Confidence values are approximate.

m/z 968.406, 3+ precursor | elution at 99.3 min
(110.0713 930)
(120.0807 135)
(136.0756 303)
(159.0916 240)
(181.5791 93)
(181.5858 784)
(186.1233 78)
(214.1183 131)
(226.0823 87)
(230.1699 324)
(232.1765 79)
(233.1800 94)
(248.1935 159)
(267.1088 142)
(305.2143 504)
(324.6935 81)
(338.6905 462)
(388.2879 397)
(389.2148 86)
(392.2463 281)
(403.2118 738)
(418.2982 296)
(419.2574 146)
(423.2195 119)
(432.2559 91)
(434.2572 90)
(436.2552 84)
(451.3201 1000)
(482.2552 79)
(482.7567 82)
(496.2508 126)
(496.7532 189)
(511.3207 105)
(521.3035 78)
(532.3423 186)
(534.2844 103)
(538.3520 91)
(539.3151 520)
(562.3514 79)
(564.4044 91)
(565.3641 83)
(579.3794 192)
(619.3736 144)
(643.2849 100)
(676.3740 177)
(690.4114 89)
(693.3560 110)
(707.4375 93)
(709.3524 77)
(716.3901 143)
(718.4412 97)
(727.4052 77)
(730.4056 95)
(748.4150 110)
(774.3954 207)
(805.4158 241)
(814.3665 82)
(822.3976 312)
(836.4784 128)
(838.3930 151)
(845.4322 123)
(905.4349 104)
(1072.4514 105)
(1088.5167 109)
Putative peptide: [TMTpro]-SFHEWIDNQS[Phospho]EDEEHEIM[Oxidation]VE
ID confidence: 90%
Modifications: a TMTpro tag on the N-terminus, phosphorylation on S10 and oxidation on M18
Formula: C115[13C]7H177N28[15N]2O48PS
Calculated monoisotopic mass: 2902.1965 Da
Explained intensity: 37%
Backbone bonds with an ion: 5 of 19
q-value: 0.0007
Source protein: RNA-binding protein, putative (PF3D7_0728900, C0H4P9)
Measured neutral mass: 2902.196 Da
Ion assignments: 392.2463 -> b1, 539.3151 -> b2, 676.3740 -> b3, 338.6905 -> b3²⁺, 805.4158 -> b4, 403.2118 -> b4²⁺, 496.2508 -> b5²⁺, 709.3524 -> y6-CH4SO, 838.3930 -> y7-CH4SO, 521.3035 -> b2-H2O, 511.3207 -> a2, 110.0713 -> immonium H, 120.0807 -> immonium F, 159.0916 -> immonium W, 305.2143 -> tag ion

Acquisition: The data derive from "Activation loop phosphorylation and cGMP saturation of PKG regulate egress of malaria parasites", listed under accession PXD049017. This sample is of Plasmodium falciparum 3D7 origin. Recorded for this sample: strain: 3D7; material: schizonts; treatment: compound 2 for 2 h then washout for 15 min; extract: phosphopeptides (SMOAC TiO2 and Fe-NTA), high pH reversed-phase fraction; tmt mix: PKG-GFP control, pkg T695A and pkg T695E lines (rapamycin treated), 3 biological x 2 technical replicates; fraction: 4. Proteolytic enzyme: trypsin. Instrument: Orbitrap Eclipse; fragmentation: HCD.